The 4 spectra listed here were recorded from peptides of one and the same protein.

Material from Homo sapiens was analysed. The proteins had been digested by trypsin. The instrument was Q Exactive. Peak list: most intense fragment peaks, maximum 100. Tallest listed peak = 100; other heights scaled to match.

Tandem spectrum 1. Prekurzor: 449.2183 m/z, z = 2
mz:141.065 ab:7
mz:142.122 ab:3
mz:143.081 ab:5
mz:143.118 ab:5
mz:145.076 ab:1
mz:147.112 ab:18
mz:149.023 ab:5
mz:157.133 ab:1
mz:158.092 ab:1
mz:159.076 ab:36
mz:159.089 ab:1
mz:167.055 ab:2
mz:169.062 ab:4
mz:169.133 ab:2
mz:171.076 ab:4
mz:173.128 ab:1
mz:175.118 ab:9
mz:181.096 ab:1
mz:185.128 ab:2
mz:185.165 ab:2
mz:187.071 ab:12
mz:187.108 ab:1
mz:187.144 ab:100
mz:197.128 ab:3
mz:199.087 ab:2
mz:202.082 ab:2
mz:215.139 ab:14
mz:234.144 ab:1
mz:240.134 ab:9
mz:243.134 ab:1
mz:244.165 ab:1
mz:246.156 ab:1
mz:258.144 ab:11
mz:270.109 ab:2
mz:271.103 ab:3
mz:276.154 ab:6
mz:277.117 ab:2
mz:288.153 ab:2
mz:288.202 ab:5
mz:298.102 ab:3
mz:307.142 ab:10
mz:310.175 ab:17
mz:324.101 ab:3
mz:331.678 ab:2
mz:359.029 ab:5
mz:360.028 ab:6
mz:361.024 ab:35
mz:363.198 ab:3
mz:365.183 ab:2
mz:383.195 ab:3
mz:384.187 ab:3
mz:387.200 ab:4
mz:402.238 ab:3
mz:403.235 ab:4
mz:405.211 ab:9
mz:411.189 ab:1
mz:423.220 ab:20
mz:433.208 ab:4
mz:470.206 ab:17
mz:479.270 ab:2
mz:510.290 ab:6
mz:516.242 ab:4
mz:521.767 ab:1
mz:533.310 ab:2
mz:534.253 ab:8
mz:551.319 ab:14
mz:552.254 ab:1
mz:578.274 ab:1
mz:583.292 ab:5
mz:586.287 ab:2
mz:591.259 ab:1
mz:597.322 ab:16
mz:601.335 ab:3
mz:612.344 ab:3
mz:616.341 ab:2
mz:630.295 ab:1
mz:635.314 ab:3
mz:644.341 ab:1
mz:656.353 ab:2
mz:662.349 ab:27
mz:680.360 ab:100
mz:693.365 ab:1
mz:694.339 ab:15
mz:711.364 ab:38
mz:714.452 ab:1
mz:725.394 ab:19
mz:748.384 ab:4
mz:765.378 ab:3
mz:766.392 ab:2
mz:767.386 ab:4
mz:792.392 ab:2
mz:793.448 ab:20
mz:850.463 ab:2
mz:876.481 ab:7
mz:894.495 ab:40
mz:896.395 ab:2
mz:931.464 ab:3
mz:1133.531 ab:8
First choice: DANSSIYK
Confidence in the match: 0.99
Fragment matches:
- y6, 711.364
- a2, 159.076
- y1, 147.112
- y2, 310.175
- y5, 597.322
- y6-NH3, 694.339
- b2, 187.071
- y4, 510.290
- b2-H2O, 169.062
- y7-NH3(2+), 383.195
- y7-NH3, 765.378
- internal SSI, 288.153

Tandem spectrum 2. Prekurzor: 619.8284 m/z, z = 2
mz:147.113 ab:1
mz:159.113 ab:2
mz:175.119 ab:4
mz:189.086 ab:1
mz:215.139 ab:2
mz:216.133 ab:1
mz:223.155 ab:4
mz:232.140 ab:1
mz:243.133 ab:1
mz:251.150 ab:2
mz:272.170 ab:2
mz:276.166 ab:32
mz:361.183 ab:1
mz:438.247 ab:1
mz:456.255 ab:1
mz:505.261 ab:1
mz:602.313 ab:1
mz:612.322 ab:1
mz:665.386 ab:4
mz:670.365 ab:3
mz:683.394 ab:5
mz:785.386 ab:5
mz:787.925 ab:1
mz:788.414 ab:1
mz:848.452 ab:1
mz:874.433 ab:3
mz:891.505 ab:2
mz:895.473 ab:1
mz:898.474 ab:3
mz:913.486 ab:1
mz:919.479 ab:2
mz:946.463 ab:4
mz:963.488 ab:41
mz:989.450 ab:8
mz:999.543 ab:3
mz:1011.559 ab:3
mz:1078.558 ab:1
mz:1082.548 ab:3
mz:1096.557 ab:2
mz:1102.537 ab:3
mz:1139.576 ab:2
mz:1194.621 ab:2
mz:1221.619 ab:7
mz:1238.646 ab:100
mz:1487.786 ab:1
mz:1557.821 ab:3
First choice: RYLTGIGSDTR
Confidence in the match: 0.99
Fragment matches:
- parent, 1238.646
- b9, 963.488
- y2, 276.166
- b9-NH3, 946.463
- y1, 175.119
- y10, 1082.548
- y9, 919.479

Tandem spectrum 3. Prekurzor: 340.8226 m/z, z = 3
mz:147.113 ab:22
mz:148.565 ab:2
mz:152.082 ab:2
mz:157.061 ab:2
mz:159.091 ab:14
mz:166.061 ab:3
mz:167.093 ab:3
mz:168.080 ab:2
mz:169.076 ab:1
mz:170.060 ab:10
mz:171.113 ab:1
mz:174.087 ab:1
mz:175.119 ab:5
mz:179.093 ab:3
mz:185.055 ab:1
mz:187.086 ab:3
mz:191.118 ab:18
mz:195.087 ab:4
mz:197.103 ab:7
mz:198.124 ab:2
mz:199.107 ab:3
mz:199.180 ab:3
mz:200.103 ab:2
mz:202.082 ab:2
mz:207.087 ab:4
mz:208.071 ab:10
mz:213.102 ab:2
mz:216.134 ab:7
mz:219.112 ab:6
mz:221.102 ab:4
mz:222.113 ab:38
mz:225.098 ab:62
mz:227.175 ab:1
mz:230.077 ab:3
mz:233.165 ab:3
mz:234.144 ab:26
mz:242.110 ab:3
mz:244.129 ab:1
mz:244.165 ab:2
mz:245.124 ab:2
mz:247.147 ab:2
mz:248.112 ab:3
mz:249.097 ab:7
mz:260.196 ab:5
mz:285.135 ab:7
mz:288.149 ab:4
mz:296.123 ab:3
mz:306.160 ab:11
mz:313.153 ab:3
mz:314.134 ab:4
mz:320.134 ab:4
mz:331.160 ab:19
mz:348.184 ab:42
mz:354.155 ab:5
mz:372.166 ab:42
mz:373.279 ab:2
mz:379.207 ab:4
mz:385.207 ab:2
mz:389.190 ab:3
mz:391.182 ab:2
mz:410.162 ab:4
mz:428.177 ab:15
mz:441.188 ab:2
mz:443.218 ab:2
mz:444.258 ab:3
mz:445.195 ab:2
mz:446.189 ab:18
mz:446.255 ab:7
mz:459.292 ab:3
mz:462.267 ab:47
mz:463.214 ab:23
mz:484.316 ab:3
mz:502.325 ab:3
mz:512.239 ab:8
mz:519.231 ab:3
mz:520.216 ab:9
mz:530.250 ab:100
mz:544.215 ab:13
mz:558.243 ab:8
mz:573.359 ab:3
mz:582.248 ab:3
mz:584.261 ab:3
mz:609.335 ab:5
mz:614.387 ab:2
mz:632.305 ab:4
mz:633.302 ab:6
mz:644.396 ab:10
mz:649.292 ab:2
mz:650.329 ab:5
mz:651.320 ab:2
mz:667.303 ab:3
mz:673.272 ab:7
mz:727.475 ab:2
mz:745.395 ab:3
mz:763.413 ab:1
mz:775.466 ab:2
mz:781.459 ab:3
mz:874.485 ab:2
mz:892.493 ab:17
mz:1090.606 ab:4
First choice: SHFWDNSK
Confidence in the match: 0.99
Fragment matches:
- a4, 530.250
- b2, 225.098
- y3, 348.184
- b3, 372.166
- y2, 234.144
- y4, 463.214
- y1, 147.113
- y3-NH3, 331.160
- y4-NH3, 446.189
- immonium W, 159.091
- b4, 558.243
- y2-H2O, 216.134
- a2, 197.103
- b5, 673.272
- b3-H2O, 354.155
- b2-H2O, 207.087
- y5, 649.292

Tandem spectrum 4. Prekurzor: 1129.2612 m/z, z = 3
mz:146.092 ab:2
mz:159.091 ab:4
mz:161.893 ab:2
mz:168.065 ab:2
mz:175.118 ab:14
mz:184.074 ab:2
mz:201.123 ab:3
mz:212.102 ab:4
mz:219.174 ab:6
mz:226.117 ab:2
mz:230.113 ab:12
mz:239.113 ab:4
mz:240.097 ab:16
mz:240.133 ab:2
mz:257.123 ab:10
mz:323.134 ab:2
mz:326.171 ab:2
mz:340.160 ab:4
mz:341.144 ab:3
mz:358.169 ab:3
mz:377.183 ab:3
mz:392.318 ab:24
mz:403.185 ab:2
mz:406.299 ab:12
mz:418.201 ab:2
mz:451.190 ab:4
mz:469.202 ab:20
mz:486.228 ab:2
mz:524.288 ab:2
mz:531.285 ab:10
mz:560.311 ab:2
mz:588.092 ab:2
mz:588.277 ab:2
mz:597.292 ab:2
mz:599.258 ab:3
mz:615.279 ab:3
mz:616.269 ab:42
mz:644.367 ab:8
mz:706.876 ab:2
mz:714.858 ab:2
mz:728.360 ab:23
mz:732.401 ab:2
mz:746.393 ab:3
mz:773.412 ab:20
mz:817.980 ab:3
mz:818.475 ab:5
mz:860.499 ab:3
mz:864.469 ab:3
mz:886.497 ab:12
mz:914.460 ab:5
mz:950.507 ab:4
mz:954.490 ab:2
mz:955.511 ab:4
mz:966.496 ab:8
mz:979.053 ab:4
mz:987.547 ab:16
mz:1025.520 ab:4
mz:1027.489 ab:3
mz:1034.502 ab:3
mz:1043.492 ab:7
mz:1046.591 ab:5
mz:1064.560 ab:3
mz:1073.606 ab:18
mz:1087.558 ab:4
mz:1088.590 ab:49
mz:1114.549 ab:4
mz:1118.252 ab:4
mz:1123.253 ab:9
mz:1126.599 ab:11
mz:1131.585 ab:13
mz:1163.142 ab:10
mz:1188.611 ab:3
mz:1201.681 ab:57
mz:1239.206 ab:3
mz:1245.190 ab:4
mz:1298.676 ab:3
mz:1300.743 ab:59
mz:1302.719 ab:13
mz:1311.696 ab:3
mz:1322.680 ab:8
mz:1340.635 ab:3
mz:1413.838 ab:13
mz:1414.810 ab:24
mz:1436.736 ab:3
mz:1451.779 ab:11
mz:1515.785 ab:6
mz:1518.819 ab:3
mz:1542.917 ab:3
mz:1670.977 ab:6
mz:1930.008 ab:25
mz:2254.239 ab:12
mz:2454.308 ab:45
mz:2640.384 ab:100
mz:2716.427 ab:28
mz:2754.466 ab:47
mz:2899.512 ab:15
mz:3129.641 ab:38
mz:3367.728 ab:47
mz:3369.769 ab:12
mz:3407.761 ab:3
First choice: QQTQFLWEAYFSSVEKIVLTTLEIIQDR
Confidence in the match: 0.99
Fragment matches:
- y22, 2640.384
- y11, 1300.743
- y10, 1201.681
- y9, 1088.590
- y21, 2454.308
- b5-NH3, 616.269
- y26, 3129.641
- b6-H2O, 728.360
- b4-NH3, 469.202
- y6, 773.412
- b2-NH3, 240.097
- y8, 987.547
- y1, 175.118
- y12, 1413.838
- y7, 886.497
- internal QT, 230.113
- y19, 2254.239
- y20(2+), 1163.142
- y4, 531.285
- b2, 257.123
- parent-H2O(3+), 1123.253
- y5, 644.367
- b8-H2O, 1043.492
- y14, 1670.977
- b7-H2O, 914.460
- b9-H2O, 1114.549
- b3-H2O, 340.160
- b2-H2O, 239.113
- internal QT-H2O, 212.102
- immonium W, 159.091
- b3, 358.169
- b22-NH3(2+), 1298.676
- b3-NH3, 341.144
- y22-H2O(2+), 1311.696
- b17-H2O(2+), 1034.502
- internal TQF, 377.183
- b5-H2O, 615.279
- b6, 746.393
- y3, 418.201
- b4, 486.228

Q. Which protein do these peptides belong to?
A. Exostosin-1 (EXT1, Q16394).

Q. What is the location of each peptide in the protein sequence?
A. DANSSIYK (87-94), RYLTGIGSDTR (270-280), QQTQFLWEAYFSSVEKIVLTTLEIIQDR (406-433), SHFWDNSK (596-603).

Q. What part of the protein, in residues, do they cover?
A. 7% (55 of 746 residues).